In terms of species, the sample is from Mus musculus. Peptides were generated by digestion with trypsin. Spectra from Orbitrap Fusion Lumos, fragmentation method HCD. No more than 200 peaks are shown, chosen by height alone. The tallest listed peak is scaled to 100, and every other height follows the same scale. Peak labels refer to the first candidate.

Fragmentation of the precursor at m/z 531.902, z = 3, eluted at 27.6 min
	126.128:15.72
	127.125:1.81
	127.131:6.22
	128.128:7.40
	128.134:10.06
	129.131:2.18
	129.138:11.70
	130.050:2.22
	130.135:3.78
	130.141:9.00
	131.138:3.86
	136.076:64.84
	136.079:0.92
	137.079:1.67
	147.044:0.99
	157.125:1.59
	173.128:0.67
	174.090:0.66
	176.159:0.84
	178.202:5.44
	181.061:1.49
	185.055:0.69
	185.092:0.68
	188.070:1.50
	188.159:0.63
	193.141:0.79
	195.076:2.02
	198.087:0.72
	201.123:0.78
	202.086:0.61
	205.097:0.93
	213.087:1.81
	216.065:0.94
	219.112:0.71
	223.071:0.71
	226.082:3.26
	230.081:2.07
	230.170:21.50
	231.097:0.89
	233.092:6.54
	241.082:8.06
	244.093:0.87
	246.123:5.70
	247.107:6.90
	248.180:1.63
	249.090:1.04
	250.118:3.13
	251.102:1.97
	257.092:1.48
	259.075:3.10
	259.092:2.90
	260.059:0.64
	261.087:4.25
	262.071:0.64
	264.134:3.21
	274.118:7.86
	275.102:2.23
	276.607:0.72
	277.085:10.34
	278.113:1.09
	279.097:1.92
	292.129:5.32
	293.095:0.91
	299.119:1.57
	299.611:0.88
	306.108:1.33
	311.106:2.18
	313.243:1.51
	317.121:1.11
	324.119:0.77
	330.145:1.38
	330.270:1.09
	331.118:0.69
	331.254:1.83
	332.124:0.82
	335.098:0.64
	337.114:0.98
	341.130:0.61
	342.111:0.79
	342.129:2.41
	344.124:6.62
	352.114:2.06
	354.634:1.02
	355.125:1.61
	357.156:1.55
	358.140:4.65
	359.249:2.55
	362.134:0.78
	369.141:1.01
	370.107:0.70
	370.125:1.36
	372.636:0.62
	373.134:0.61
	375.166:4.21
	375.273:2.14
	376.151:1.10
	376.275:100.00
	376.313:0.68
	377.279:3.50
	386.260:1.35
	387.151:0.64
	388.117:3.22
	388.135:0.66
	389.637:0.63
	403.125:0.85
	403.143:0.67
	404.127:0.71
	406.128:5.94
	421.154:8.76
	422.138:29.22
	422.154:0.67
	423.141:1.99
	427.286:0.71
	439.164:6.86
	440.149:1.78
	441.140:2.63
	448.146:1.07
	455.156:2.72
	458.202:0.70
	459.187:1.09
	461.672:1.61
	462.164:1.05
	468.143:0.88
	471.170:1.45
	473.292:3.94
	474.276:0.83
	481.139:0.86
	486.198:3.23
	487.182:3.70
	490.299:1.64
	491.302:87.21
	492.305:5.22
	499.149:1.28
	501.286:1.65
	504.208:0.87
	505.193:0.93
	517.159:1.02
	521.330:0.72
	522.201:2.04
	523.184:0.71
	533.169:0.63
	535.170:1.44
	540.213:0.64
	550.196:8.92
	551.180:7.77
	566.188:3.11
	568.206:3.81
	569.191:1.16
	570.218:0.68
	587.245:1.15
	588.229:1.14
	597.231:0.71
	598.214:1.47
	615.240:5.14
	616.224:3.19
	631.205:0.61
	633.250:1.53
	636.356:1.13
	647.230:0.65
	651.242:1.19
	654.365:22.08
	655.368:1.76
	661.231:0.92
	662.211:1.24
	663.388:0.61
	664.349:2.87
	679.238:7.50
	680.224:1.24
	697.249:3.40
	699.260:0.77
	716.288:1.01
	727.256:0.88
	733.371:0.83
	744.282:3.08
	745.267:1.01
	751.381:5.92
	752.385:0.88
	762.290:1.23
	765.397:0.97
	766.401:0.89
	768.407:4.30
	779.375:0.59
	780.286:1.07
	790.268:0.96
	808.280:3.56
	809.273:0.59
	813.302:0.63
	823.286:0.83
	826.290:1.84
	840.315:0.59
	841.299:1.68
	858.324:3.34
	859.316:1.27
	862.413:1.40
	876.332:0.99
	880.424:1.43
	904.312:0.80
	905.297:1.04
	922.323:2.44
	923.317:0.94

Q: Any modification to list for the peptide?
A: Reportable modification: yes; oxidation on M3 and a TMT 6/10/11-plex tag on K10.

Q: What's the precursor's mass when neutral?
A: 1592.684 Da, which is the difference m/z − 1.00728 multiplied by 3.

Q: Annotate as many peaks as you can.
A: 376.275: y1 +K[TMT6plex], 491.302: y2 +D, 654.365: y3 +Y, 768.407: y4 +N, 292.129: b2 +QY, 439.164: b3 +M[Oxidation], 568.206: b4 +E, 697.249: b5 +E, 826.290: b6 +E, 359.249: y1-NH3, 473.292: y2-H2O, 474.276: y2-NH3, 636.356: y3-H2O, 751.381: y4-NH3, 880.424: y5-NH3, 274.118: b2-H2O, 275.102: b2-NH3, 375.166: b3-CH4SO, 421.154: b3-H2O, 422.138: b3-NH3, 504.208: b4-CH4SO, 550.196: b4-H2O, 551.180: b4-NH3, 633.250: b5-CH4SO, 679.238: b5-H2O, 680.224: b5-NH3, 762.290: b6-CH4SO, 808.280: b6-H2O, 876.332: b7-CH4SO, 922.323: b7-H2O, 264.134: a2, 540.213: a4, 226.082: int(EN-H2O), 231.097: int(EE-CO), 241.082: int(EE-H2O), 244.093: int(EN), 249.090: int(M[Oxidation]E-CO), 250.118: int(NY-CO), 251.102: int(YD-CO), 259.075: int(M[Oxidation]E-H2O), 259.092: int(EE), 277.085: int(M[Oxidation]E), 278.113: int(NY), 279.097: int(YD), 311.106: int(YM[Oxidation]), 355.125: int(EEN-H2O), 370.125: int(EEE-H2O), 373.134: int(EEN), 388.117: int(M[Oxidation]EE-H2O), 388.135: int(EEE), 406.128: int(M[Oxidation]EE), 440.149: int(YM[Oxidation]E), 535.170: int(M[Oxidation]EEE), 569.191: int(YM[Oxidation]EE), 136.076: immonium Y, 230.170: intact tag, 126.128: tag reporter, 127.125: tag reporter, 127.131: tag reporter, 128.128: tag reporter, 128.134: tag reporter, 129.131: tag reporter, 129.138: tag reporter, 130.135: tag reporter, 130.141: tag reporter, 131.138: tag reporter, 137.079: immonium Y M+1, 377.279: y1 M+1, 422.154: b3-H2O M+1, 423.141: b3-NH3 M+1, 492.305: y2 M+1, 655.368: y3 M+1, 752.385: y4-NH3 M+1

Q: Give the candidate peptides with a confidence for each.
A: QYM[Oxidation]EEENYDK[TMT6plex] (high)

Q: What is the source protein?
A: Mitochondrial import receptor subunit TOM70 (Tomm70, Q9CZW5), residues 306 to 315; it is shared, with other genes numbering 1.

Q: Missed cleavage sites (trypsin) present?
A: No.

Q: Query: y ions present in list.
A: y1, y2, y3 and y4.

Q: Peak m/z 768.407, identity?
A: m/z 768.407 represents y4, namely the last 4 residues (NYDK), charge 1+.